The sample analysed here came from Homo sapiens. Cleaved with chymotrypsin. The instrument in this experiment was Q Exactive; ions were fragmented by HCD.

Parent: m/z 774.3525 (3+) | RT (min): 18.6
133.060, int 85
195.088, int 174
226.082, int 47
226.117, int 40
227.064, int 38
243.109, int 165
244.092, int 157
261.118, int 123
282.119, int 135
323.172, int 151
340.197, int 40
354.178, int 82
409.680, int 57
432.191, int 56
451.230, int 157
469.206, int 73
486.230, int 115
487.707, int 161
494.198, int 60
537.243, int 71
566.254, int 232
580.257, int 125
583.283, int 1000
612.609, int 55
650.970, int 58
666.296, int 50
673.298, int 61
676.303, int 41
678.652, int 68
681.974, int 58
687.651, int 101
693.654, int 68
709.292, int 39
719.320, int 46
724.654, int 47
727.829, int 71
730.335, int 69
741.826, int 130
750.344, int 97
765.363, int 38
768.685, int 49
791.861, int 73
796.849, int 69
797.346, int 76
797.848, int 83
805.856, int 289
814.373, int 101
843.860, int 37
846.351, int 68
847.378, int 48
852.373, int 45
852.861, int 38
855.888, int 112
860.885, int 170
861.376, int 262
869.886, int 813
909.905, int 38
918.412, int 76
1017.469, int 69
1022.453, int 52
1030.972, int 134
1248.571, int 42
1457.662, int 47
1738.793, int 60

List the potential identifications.
- HGSPDQSHQVTGNHQQPPQQN: very high, 99%

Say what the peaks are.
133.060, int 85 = y1
195.088, int 174 = b2
226.082, int 47 = ?
226.117, int 40 = int(QP)
227.064, int 38 = ?
243.109, int 165 = y2-H2O
244.092, int 157 = y2-NH3
261.118, int 123 = y2
282.119, int 135 = b3
323.172, int 151 = int(QPP)
340.197, int 40 = ?
354.178, int 82 = int(QQP)
409.680, int 57 = ?
432.191, int 56 = ?
451.230, int 157 = int(QQPP)
469.206, int 73 = y4-NH3
486.230, int 115 = y4
487.707, int 161 = b9²⁺
494.198, int 60 = b5
537.243, int 71 = b10²⁺
566.254, int 232 = y5-NH3
580.257, int 125 = ?
583.283, int 1000 = y5
612.609, int 55 = ?
650.970, int 58 = ?
666.296, int 50 = ?
673.298, int 61 = b13²⁺
676.303, int 41 = ?
678.652, int 68 = ?
681.974, int 58 = ?
687.651, int 101 = ?
693.654, int 68 = ?
709.292, int 39 = b7
719.320, int 46 = ?
724.654, int 47 = ?
727.829, int 71 = ?
730.335, int 69 = ?
741.826, int 130 = b14²⁺
750.344, int 97 = ?
765.363, int 38 = ?
768.685, int 49 = prec-NH3³⁺
791.861, int 73 = ?
796.849, int 69 = b15-H2O²⁺
797.346, int 76 = b15-NH3²⁺
797.848, int 83 = b15-NH3²⁺+i
805.856, int 289 = b15²⁺
814.373, int 101 = ?
843.860, int 37 = ?
846.351, int 68 = b8
847.378, int 48 = ?
852.373, int 45 = ?
852.861, int 38 = ?
855.888, int 112 = ?
860.885, int 170 = b16-H2O²⁺
861.376, int 262 = b16-NH3²⁺
869.886, int 813 = b16²⁺
909.905, int 38 = b17-NH3²⁺
918.412, int 76 = b17²⁺
1017.469, int 69 = ?
1022.453, int 52 = b19-NH3²⁺
1030.972, int 134 = b19²⁺
1248.571, int 42 = y11
1457.662, int 47 = ?
1738.793, int 60 = ?

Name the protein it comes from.
Caprin-1 (CAPRIN1, Q14444), residues 574 to 594.